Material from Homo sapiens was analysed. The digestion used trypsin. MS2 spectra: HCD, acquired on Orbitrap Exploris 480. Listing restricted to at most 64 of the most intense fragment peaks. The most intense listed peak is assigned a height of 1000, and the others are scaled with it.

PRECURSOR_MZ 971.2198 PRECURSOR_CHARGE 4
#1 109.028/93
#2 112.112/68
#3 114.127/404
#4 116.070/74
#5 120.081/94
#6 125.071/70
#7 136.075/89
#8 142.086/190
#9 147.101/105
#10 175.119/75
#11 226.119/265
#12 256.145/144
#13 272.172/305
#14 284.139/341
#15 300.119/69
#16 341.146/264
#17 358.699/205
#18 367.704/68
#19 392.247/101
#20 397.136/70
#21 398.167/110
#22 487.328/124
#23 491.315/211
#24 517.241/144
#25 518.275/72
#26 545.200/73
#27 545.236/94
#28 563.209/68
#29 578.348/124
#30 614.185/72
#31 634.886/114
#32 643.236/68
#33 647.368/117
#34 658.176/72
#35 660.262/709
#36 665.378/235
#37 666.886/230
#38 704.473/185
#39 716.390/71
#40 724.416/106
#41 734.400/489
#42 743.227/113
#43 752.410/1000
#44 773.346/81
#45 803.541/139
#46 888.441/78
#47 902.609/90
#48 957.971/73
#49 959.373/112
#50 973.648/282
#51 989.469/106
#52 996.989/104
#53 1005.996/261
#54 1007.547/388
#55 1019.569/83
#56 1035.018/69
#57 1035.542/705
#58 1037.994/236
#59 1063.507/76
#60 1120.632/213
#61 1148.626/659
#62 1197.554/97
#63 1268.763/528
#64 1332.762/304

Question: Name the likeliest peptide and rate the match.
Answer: [+304.2071]-SVSSSPWLPQDGFDPSDY[+79.9663]AEPM[+15.9949]DAVVK[+304.2071]PR, probability 99%

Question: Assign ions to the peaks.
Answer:
mz,ion
175.119,y1
272.172,y2
704.473,y3
803.541,y4
902.609,y5
973.648,y6
487.328,y6²⁺
1332.762,y9
666.886,y9²⁺
888.441,y12²⁺
989.469,y14²⁺
1037.994,y15²⁺
1197.554,y18²⁺
392.247,b1
491.315,b2
578.348,b3
665.378,b4
752.410,b5
1035.542,b7
1148.626,b8
1268.763,y9-CH4SO
634.886,y9-CH4SO²⁺
1005.996,y15-CH4SO²⁺
647.368,b4-H2O
734.400,b5-H2O
724.416,a5
1007.547,a7
1120.632,a8
226.119,internal PQ
256.145,internal PW-CO
284.139,internal PW
300.119,internal DPS
341.146,internal PQD
398.167,internal PQDG
545.236,internal PQDGF
614.185,internal PSDY[+79.9663]A
660.262,internal PQDGFD
743.227,internal PSDY[+79.9663]AE
120.081,Imm-F
136.075,Imm-Y